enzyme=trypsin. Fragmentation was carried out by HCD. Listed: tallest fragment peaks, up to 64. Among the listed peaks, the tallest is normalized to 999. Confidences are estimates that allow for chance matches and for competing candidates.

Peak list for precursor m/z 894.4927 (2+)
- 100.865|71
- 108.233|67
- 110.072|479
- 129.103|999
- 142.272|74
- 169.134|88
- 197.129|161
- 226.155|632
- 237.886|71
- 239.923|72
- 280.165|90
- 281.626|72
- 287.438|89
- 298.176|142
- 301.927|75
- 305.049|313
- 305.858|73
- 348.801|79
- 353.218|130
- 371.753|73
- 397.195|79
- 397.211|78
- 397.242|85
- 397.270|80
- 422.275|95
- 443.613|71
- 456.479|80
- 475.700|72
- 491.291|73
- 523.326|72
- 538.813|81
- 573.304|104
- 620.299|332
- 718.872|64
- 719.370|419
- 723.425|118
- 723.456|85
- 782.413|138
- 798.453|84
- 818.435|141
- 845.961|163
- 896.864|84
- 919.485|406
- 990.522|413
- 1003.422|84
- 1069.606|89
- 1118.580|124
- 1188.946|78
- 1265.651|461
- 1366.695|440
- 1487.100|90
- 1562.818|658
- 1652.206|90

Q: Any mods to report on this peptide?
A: No, there is none to report.

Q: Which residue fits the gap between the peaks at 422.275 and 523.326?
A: Gap 101.051: threonine (T), residue mass 101.048.

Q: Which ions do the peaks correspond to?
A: 620.299 y5, 719.370 y6, 818.435 y7, 919.485 y8, 990.522 y9, 1118.580 y10, 1265.651 y11, 1366.695 y12, 1562.818 y14, 845.961 y15(2+), 226.155 b2, 422.275 b4, 523.326 b5, 798.453 b7, 1069.606 b10, 169.134 internal PV-28, 197.129 internal PV, 280.165 internal PVT-18, 298.176 internal PVT, 573.304 internal PVTFQ

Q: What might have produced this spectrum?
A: PKPVTFQATVVSEQTR - 99%

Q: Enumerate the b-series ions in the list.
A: b2, b4, b5, b7 and b10.